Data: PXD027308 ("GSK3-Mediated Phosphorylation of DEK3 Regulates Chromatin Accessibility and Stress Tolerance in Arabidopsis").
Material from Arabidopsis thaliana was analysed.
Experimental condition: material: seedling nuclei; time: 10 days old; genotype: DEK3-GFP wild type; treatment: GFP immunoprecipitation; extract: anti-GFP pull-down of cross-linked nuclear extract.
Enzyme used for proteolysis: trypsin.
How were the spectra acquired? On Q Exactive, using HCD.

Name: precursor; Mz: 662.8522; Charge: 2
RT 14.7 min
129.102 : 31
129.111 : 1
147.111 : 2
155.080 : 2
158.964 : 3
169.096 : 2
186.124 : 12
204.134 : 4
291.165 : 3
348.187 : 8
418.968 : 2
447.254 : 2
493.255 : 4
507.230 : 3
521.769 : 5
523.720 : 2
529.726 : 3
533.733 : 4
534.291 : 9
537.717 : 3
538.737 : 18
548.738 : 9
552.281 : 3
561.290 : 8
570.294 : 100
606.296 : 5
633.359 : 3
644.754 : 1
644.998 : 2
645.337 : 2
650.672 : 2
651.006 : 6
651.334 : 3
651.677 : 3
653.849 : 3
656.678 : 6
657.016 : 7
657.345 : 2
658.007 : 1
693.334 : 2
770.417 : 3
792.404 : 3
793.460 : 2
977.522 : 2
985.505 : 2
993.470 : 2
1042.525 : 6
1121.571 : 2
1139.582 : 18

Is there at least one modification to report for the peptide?
No, nothing to report.

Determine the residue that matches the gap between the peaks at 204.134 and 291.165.
Gap: 87.031 | Match: serine (S) | Residue mass: 87.032

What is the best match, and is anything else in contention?
GKPGGGTHVSVGSGK (secure)

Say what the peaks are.
- y1-H2O, 129.102
- y1, 147.111
- int(PG), 155.080
- b2-NH3, 169.096
- b2, 186.124
- y2, 204.134
- y3, 291.165
- y4, 348.187
- y5, 447.254
- y11 2+, 493.255
- int(PGGGTH), 507.230
- y12 2+, 521.769
- y6, 534.291
- b13-H2O 2+, 552.281
- b13 2+, 561.290
- y13 2+, 570.294
- y7, 633.359
- precursor-H2O 2+, 653.849
- y8, 770.417
- b11, 977.522
- y11, 985.505
- y12, 1042.525
- b13, 1121.571
- y13, 1139.582

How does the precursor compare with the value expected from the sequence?
The m/z should be 662.8520 in theory, so the error is +0.3 ppm.

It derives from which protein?
BURP domain protein RD22 (RD22, Q08298), residues 94 to 108; number of other genes with the same peptide: 4.

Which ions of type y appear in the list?
y1, y2, y3, y4, y5, y6, y7, y8, y11, y12 and y13.

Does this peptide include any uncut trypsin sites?
No missed sites.